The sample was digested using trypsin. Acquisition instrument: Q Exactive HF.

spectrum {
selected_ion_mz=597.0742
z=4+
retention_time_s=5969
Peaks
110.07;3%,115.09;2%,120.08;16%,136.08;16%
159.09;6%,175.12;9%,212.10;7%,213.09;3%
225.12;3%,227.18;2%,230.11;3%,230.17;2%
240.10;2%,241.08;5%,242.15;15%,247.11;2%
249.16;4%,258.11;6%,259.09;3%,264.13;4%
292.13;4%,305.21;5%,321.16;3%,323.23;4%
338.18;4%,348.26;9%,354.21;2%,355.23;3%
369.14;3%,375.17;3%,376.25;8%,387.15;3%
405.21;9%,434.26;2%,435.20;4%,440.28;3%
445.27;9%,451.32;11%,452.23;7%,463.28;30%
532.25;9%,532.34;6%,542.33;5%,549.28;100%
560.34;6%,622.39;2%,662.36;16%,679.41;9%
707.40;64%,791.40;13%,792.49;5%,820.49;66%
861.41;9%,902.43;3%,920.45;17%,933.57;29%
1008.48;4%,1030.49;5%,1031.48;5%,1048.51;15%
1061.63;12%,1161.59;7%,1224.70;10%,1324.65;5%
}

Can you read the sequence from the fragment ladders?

Converting the precursor at m/z 597.0742 (4+) to neutral mass gives 2384.268 Da.

Stepping through the y ions from the C-terminus, beginning from water plus a proton (19.018):
y1 175.12: +156.10 = R
y2 338.18: +163.06 = Y
y3 452.23: +114.05 = N
y4 549.28: +97.05 = P
y5 662.36: +113.08 = L/I
y6 791.40: +129.04 = E
y7 920.45: +129.05 = E
y8 1048.51: +128.06 = Q
y9 1161.59: +113.08 = L/I
y10 1324.65: +163.06 = Y
What is left from the last y ion to MH+: 1060.62 = an open gap

The b series is read from the N-terminus and starts from a proton (1.007):
b1 376.25: +375.24 = A with the terminal +304.21
b2 463.28: +87.03 = S
b3 560.34: +97.06 = P
b4 707.40: +147.06 = F
b5 820.49: +113.09 = L/I
b6 933.57: +113.08 = L/I
b7 1061.63: +128.06 = Q
b8 1224.70: +163.07 = Y

Sequence matched: (+304.21)-ASPFLLQYIQEEIPNYR (theoretical mass 2384.270 Da). These steps cannot tell L from I.

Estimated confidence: 99%
Matched peaks: 120.08 imm F, 136.08 imm Y, 175.12 y1, 212.10 internal-PN, 227.18 internal-LL, 230.11 internal-QE-CO, 240.10 internal-QE-H2O, 241.08 internal-EE-H2O, 242.15 internal-LQ, 258.11 internal-QE, 259.09 internal-EE, 264.13 internal-QY-CO, 292.13 internal-QY, 305.21 tag ion, 321.16 y2-NH3, 338.18 y2, 348.26 a1, 355.23 internal-LLQ, 369.14 internal-QEE-H2O, 375.17 internal-PNY, 376.25 b1, 387.15 internal-QEE, 405.21 internal-LQY, 435.20 y3-NH3, 445.27 b2-H2O, 452.23 y3, 463.28 b2, 532.25 y4-NH3, 532.34 a3, 542.33 b3-H2O, 549.28 y4, 560.34 b3, 662.36 y5, 679.41 a4, 707.40 b4, 791.40 y6, 792.49 a5, 820.49 b5, 902.43 y7-H2O, 920.45 y7, 933.57 b6, 1030.49 y8-H2O, 1031.48 y8-NH3, 1048.51 y8, 1061.63 b7, 1161.59 y9, 1224.70 b8, 1324.65 y10